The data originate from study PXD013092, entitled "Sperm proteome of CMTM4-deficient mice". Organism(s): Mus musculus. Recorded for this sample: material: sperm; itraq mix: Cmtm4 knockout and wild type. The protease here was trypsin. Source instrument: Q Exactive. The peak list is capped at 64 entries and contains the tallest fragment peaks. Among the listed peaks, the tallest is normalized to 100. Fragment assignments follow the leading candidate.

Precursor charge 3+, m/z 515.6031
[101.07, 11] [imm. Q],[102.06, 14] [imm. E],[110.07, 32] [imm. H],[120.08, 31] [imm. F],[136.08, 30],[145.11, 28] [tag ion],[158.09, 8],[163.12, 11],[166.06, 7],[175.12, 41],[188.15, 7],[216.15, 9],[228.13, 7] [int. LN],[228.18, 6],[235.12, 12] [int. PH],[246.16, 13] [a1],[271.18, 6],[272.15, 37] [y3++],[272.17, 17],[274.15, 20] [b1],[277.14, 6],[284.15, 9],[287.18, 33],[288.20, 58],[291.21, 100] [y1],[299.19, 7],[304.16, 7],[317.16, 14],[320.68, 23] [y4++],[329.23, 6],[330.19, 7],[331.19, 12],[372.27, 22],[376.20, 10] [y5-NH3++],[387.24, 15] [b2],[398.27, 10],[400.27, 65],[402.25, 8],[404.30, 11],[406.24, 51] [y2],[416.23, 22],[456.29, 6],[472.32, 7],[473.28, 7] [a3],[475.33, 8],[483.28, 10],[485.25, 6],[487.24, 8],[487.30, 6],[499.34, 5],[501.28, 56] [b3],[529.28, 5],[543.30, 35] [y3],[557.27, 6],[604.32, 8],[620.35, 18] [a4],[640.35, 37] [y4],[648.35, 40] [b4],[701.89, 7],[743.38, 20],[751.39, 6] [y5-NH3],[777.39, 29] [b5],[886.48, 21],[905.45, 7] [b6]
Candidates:
1. [iTRAQ4plex]-ELNFEQPHDK[iTRAQ4plex]	confident
PTMs: an iTRAQ 4-plex tag on the N-terminus and an iTRAQ 4-plex tag on K10
Formula: C63[13C]6H105N17[15N]2O21
Precursor mass error: +0.0 ppm
Explained intensity: 53%
Bonds covered: 9 of 9
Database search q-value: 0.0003
From protein: Adenylate kinase 9 (Ak9, G3UYQ4)
Organism: Mus musculus
Order not fixed by the main ion series: none